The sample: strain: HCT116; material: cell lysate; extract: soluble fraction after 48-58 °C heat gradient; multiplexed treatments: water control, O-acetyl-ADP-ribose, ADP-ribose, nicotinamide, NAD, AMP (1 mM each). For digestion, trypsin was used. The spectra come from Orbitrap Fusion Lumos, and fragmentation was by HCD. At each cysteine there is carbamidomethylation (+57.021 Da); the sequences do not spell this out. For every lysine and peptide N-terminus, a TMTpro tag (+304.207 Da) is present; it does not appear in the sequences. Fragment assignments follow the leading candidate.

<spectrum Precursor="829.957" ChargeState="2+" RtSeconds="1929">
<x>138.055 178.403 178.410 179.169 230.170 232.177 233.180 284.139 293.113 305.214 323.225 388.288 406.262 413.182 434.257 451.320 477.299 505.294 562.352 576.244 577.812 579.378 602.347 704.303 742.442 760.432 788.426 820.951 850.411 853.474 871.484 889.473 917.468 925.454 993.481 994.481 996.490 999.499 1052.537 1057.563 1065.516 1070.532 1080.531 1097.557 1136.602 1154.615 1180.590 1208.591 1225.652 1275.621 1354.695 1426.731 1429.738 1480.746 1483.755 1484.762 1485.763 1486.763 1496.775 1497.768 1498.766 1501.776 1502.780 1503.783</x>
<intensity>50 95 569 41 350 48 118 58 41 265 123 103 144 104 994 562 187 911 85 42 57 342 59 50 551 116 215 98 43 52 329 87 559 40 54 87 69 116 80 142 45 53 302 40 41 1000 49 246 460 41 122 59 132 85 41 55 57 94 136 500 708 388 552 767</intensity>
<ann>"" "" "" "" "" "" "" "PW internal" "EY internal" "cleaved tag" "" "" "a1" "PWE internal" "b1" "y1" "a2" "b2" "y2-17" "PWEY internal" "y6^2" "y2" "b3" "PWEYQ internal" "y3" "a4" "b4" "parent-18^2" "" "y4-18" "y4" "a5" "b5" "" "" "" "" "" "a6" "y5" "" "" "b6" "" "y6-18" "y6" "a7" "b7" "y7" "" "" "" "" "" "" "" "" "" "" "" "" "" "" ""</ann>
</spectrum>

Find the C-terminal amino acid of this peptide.
It is lysine (K).

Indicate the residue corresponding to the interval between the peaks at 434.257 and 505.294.
Taking the difference yields 71.037, in agreement with alanine (A), residue mass 71.037.

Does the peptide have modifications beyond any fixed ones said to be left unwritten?
Modifications to report: none.

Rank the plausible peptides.
1) EAPWEYQK | secure, 99%

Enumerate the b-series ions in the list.
b1, b2, b3, b4, b5, b6 and b7.

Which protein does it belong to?
ATP-binding cassette sub-family C member 4 (ABCC4, O15439), residues 1022 to 1029.

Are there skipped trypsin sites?
Missed sites: 0.